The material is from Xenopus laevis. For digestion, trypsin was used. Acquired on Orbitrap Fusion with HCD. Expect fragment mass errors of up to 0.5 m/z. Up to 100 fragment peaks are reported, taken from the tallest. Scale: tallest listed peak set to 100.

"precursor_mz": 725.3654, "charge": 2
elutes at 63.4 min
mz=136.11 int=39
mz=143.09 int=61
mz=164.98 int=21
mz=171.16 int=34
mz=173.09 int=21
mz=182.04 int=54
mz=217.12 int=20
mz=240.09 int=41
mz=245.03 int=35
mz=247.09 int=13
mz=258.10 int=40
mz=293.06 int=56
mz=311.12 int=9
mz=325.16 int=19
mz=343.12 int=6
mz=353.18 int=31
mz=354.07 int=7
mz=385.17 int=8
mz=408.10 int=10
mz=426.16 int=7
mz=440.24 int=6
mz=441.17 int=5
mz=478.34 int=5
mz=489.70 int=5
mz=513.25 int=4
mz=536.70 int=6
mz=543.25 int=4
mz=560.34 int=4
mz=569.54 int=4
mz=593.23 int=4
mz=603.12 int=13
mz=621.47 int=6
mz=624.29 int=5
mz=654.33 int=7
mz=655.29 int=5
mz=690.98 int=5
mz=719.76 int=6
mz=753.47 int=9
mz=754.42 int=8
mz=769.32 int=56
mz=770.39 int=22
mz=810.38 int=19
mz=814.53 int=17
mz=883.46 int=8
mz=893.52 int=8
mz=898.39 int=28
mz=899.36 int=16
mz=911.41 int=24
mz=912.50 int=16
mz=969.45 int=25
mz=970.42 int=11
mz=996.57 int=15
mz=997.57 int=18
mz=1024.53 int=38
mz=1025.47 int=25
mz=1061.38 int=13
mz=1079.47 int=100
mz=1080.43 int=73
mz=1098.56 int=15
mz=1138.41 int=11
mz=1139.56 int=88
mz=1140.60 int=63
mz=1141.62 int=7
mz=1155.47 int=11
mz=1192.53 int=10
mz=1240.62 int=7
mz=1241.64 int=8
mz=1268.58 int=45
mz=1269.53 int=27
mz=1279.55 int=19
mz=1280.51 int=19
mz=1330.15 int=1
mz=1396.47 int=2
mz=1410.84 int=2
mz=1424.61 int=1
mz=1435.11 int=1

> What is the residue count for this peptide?
Residues: 13.

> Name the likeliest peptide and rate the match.
GLSIPRADTLDEY (0.99)

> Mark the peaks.
136.11 → Imm-Y
143.09 → a2
164.98 → y1-NH3
171.16 → b2
182.04 → y1
240.09 → b3-H2O
258.10 → b3
293.06 → y2-H2O
311.12 → y2
343.12 → a4
353.18 → b4-H2O
354.07 → b4-H2O iso1
408.10 → y3-H2O
426.16 → y3
440.24 → a5
624.29 → b6
810.38 → b8
883.46 → a9
893.52 → b9-H2O
911.41 → b9
912.50 → b9 iso1
996.57 → a10
1024.53 → b10
1025.47 → b10 iso1
1061.38 → y9-H2O
1079.47 → y9
1080.43 → y9 iso1
1139.56 → b11
1140.60 → b11 iso1
1192.53 → y10
1240.62 → a12
1268.58 → b12
1269.53 → b12 iso1
1279.55 → y11
1280.51 → y11 iso1

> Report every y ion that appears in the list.
y1, y2, y3, y9, y10 and y11.

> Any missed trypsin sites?
Yes: after R6 (1 in all).

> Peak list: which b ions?
b2, b3, b6, b8, b9, b10, b11 and b12.

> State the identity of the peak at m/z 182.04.
You are looking at y1 at m/z 182.04, which corresponds to the last residue (Y), charge 1+.